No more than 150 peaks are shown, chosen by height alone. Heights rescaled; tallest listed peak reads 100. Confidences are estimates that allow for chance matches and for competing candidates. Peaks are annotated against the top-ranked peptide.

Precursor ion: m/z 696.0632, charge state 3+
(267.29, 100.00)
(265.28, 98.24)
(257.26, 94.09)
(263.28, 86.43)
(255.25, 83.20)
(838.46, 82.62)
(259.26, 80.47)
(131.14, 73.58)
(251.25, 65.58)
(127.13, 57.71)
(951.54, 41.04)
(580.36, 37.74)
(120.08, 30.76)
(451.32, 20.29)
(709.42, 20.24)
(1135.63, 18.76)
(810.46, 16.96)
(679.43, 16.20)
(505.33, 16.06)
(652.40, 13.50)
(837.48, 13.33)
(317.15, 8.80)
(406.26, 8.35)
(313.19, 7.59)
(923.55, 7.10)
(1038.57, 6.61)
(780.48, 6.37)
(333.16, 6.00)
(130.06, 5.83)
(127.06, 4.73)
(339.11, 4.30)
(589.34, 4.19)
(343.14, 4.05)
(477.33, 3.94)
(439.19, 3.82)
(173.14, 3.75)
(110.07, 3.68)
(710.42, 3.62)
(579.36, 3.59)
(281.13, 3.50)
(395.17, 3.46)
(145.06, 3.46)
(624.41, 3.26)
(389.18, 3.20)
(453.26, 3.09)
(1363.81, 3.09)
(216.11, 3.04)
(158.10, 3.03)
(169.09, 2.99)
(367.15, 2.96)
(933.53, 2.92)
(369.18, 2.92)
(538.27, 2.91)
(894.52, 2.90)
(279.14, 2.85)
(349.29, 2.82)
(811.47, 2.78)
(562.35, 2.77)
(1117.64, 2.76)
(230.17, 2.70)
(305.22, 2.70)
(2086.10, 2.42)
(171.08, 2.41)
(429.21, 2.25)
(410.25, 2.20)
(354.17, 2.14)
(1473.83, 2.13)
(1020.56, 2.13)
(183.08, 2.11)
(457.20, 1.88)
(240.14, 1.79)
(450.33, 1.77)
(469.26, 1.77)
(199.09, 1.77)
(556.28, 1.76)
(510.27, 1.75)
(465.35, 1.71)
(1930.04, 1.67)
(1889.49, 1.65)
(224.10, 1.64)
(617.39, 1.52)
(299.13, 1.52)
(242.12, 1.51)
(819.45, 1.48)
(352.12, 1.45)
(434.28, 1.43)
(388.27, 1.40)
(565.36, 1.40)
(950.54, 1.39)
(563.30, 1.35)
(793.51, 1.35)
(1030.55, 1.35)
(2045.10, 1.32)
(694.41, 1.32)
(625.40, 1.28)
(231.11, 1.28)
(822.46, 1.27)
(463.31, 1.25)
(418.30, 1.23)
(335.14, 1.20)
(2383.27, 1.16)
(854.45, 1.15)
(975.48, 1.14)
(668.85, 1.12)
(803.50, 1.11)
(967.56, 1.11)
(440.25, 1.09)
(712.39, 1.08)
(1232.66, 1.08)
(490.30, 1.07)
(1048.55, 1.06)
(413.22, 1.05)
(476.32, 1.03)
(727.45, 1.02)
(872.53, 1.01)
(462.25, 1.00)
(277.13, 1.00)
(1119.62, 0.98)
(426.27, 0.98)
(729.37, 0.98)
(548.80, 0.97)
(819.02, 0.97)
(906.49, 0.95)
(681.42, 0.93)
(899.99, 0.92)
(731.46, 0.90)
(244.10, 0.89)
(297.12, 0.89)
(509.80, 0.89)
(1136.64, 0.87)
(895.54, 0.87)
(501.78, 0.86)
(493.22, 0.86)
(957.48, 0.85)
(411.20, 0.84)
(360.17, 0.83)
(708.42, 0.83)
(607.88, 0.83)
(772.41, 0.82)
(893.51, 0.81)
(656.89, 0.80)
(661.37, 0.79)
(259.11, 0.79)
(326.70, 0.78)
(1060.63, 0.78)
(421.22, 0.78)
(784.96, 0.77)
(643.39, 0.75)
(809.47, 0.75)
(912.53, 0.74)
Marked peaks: y1 = 451.32; y2 = 580.36; y3 = 679.43; y4 = 780.48; y6 = 894.52; y8 = 1038.57; b1 = 406.26; b2 = 505.33; b3 = 652.40; b4 = 709.42; b5 = 838.46; b6 = 951.54; b8 = 1135.63; y2-H2O = 562.35; y5-H2O^2+ = 410.25; y8-H2O = 1020.56; b6-H2O = 933.53; a2 = 477.33; a3 = 624.41; a4 = 681.42; a5 = 810.46; a6 = 923.55; int PSGG = 299.13; int PSGGGT = 457.20; imm F = 120.08; reporter ion = 127.13; reporter ion = 131.14; b4 M+1 = 710.42; b8 M+1 = 1136.64
First choice: [+304.2071]-TVFGELPSGGGTVEK[+304.2071]
ID confidence: 99%
Competing matches: none in contention
Precursor error: +3.6 ppm
Explained intensity: 38%
Bonds covered: 13 of 14
From protein: Aldose 1-epimerase (Galm, G3HSZ6)
Location: 7-21
Protein's organism: Cricetulus griseus
Neutral mass: 2085.168 Da

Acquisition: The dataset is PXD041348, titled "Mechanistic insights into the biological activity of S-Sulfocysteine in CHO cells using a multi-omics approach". Sample: Cricetulus griseus. Experimental condition: run type: fraction series; strain: CHO-K1 GS; material: cells; extract: tryptic peptides, high pH reversed-phase fraction; fraction: fraction 3. Proteins were digested with trypsin. Instrument: timsTOF Pro.